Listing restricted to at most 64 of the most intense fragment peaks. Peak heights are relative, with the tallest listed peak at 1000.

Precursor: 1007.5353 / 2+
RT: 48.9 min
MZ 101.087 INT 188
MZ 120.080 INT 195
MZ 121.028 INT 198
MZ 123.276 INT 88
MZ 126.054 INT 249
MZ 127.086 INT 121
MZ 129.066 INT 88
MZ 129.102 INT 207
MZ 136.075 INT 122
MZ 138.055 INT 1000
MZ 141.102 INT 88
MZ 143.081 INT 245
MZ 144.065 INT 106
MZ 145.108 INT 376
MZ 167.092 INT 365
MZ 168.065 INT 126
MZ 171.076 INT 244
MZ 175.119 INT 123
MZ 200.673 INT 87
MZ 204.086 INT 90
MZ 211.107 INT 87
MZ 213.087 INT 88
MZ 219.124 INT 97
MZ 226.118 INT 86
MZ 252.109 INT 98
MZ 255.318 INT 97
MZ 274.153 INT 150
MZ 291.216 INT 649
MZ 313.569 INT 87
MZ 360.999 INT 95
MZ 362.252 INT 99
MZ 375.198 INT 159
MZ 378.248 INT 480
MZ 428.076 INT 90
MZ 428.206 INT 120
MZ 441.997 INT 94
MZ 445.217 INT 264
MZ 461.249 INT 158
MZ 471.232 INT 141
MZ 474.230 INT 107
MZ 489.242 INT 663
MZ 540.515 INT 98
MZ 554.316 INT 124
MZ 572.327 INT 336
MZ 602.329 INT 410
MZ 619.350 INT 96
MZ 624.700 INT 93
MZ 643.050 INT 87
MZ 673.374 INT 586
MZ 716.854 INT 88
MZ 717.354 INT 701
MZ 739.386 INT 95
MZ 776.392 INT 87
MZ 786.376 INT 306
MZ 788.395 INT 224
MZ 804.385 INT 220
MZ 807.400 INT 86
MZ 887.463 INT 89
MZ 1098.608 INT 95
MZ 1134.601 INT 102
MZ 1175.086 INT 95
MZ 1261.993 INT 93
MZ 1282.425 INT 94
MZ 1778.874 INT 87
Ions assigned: 291.216: y1 +K(itraq4), 378.248: y2 +S, 572.327: y3 +H(cam), 673.374: y4 +T, 788.395: y5 +D, 887.463: y6 +V, 274.153: b1 +(itraq4)-E, 375.198: b2 +T, 489.242: b3 +N, 602.329: b4 +L, 717.354: b5 +D, 804.385: b6 +S, 554.316: y3-H2O, 471.232: b3-H2O, 786.376: b6-H2O, 461.249: a3, 776.392: a6, 145.108: cleaved tag
Ranked matches: {"(itraq4)-ETNLDSLPLVDTH(cam)SK(itraq4)": 0.90}
Modifications: an iTRAQ 4-plex tag on the N-terminus, carbamidomethylation on H13 and an iTRAQ 4-plex tag on K15
Monoisotopic mass: 2013.0622 Da
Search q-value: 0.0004
Protein match: Vimentin (VIM, P08670)
Position in protein: 425-439
Species: Homo sapiens
Observed mass: 2013.056 Da
Order taken from the database: L7-L9

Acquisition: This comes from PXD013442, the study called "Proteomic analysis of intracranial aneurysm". Material from Homo sapiens was analysed. Experimental condition: material: brain vessel tissue; groups in itraq mix: control and three intracranial aneurysm subgroups (pooled). Enzymatic digestion was performed using trypsin. Fragment spectra were generated by HCD and measured on LTQ Orbitrap.